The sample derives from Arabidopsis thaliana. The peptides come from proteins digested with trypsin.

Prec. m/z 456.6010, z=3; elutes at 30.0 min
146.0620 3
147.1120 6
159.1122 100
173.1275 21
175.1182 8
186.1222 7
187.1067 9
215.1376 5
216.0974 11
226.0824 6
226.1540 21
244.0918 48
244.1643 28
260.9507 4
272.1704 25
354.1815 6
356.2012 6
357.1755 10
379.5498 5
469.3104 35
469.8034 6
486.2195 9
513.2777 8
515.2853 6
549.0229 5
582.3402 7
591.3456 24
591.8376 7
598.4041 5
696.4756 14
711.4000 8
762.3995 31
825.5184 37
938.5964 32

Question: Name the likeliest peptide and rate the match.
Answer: {"SVNEIEVKPKPK": "near certain"}

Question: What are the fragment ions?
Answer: 147.1120 (y1+) | 159.1122 (a2+) | 187.1067 (b2+) | 216.0974 (NE-CO internal) | 226.0824 (NE-H2O internal) | 226.1540 (y2-H2O+) | 244.0918 (NE internal) | 244.1643 (y2+) | 357.1755 (NEI internal) | 469.3104 (y4+) | 469.8034 (y8++) | 486.2195 (NEIE internal) | 582.3402 (y10-H2O++) | 591.3456 (y10++) | 696.4756 (y6+) | 825.5184 (y7+) | 938.5964 (y8+)

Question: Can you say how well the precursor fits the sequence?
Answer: The deviation from the calculated m/z of 456.6013 is -0.6 ppm.

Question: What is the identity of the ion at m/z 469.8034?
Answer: The annotation at m/z 469.8034 is y8++, which stands for the last 8 residues (IEVKPKPK), charge 2+.

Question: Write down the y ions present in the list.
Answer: y1, y2, y4, y6, y7, y8 and y10.